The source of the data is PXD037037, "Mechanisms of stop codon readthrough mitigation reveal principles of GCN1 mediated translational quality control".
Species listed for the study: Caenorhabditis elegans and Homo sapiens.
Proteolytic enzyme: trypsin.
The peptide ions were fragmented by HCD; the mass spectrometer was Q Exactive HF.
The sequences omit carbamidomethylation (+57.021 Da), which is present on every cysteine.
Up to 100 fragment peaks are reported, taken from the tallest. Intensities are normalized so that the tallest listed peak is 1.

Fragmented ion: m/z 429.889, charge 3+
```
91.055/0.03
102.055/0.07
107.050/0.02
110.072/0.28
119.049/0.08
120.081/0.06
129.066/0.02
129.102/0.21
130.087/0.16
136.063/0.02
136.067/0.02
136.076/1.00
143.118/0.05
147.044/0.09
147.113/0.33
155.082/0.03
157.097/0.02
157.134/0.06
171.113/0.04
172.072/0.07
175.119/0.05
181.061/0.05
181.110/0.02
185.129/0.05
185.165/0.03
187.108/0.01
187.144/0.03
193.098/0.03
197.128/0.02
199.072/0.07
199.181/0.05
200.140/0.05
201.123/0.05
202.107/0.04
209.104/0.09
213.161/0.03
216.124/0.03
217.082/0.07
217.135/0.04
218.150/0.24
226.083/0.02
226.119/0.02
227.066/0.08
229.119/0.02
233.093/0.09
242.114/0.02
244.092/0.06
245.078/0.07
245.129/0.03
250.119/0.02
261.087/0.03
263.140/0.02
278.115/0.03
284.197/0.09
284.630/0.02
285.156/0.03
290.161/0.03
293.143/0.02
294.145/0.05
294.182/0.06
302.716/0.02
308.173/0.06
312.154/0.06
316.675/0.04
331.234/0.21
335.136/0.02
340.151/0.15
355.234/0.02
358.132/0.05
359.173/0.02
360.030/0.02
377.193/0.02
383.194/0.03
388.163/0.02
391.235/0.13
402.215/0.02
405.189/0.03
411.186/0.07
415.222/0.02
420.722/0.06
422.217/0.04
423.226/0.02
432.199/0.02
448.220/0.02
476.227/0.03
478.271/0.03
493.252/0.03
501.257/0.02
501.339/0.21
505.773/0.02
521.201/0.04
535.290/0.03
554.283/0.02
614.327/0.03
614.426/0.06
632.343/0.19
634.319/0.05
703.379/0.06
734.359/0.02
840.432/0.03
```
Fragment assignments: 136.076 (imm(Y)), 147.113 (y1), 110.072 (imm(H)), 129.102 (y1-H2O), 632.343 (y6), 130.087 (y1-NH3), 391.235 (y3), 209.104 (int HA), 172.072 (int NG), 120.081 (imm(F)), 308.173 (int GIH), 420.722 (y8++), 294.182 (y2), 703.379 (y7), 143.118 (int GI-CO), 316.675 (y6++), 171.113 (int GI), 422.217 (int NGIH), 217.135 (int PF-CO), 478.271 (y4), 535.290 (y5), 278.115 (b2), 245.129 (int PF), 614.327 (y6-H2O), 155.082 (int PG), 840.432 (y8), 261.087 (b2-NH3), 285.156 (int NGI), 293.143 (b5++), 335.136 (b3), 226.119 (int APG), 242.114 (int PGS), 181.110 (int HA-CO), 250.119 (a2), 448.220 (b4), 505.773 (y10++), 554.283 (y11-NH3++), 377.193 (b7++), 284.630 (b5-NH3++)
Rank 1: YNGIHAPGSPFK, 0.99
Formula: C60H86N16O16
Theoretical neutral mass: 1286.6408 Da
Share of listed intensity explained: 53%
Bonds covered: 10 of 11
From protein: Calponin-homology (CH) domain-containing protein (fln-1, U4PBJ9)
Residues: 2117-2128
Taxon: Caenorhabditis elegans
Measured neutral mass: 1286.645 Da
Order not fixed by the main ion series: Y1-N2